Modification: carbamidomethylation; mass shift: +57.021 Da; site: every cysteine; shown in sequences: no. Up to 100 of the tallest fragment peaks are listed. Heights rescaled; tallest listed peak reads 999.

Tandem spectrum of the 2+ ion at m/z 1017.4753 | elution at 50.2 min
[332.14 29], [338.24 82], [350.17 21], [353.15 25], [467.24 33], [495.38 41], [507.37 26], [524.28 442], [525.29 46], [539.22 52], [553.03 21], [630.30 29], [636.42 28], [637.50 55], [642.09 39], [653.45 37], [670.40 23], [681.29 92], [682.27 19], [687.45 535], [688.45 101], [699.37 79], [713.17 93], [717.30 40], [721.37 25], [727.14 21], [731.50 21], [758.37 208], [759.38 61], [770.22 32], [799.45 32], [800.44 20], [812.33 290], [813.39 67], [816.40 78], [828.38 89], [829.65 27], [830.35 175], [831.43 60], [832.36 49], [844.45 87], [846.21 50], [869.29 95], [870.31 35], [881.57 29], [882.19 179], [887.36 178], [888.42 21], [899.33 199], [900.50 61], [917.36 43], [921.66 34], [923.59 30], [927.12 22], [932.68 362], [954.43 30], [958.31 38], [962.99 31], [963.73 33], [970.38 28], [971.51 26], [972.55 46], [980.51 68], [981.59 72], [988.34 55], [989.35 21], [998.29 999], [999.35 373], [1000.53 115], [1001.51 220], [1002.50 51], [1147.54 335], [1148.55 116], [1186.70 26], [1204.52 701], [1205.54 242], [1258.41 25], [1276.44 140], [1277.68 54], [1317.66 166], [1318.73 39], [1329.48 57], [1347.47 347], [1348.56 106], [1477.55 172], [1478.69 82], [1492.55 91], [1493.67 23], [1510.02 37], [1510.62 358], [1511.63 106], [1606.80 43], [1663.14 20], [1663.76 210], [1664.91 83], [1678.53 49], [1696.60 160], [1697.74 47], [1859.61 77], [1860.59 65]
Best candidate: AVTVGECLGEPYAYWYR (almost certain)
Modified residues: only the fixed ones; Chemical formula: C94H132N22O27S; Bonds covered: 13 of 16
Annotated peaks: 338.24 y2, 353.15 b4-H2O, 524.28 y3, 525.29 y3 iso1, 539.22 b6-H2O, 670.40 y4-NH3, 687.45 y4, 688.45 y4 iso1, 699.37 b7-H2O, 717.30 b7, 758.37 y5, 759.38 y5 iso1, 812.33 b8-H2O, 813.39 b8-H2O iso1, 830.35 b8, 831.43 b8 iso1, 869.29 b9-H2O, 870.31 b9-H2O iso1, 882.19 y14²⁺, 887.36 b9, 888.42 b9 iso1, 932.68 y15²⁺, 998.29 b10-H2O, 999.35 b10-H2O iso1, 1001.51 y7-NH3, 1002.50 y7-NH3 iso1, 1147.54 y8, 1148.55 y8 iso1, 1204.52 y9, 1205.54 y9 iso1, 1258.41 b12-H2O, 1276.44 b12, 1317.66 y10, 1318.73 y10 iso1, 1329.48 b13-H2O, 1347.47 b13, 1348.56 b13 iso1, 1477.55 y11, 1478.69 y11 iso1, 1492.55 b14-H2O, 1493.67 b14-H2O iso1, 1510.62 b14, 1511.63 b14 iso1, 1606.80 y12, 1663.76 y13, 1664.91 y13 iso1, 1696.60 b15, 1697.74 b15 iso1, 1859.61 b16, 1860.59 b16 iso1

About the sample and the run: Taxonomy: Verticillium longisporum. The sample: strain: Vl43; material: culture supernatant (exoproteome); medium: simulated xylem medium; time: 4 days in test medium after 4 days pre-culture. The protease used was trypsin. Precursors were fragmented using CID; instrument: LTQ Orbitrap Velos. Expect fragment mass errors of up to 0.5 m/z.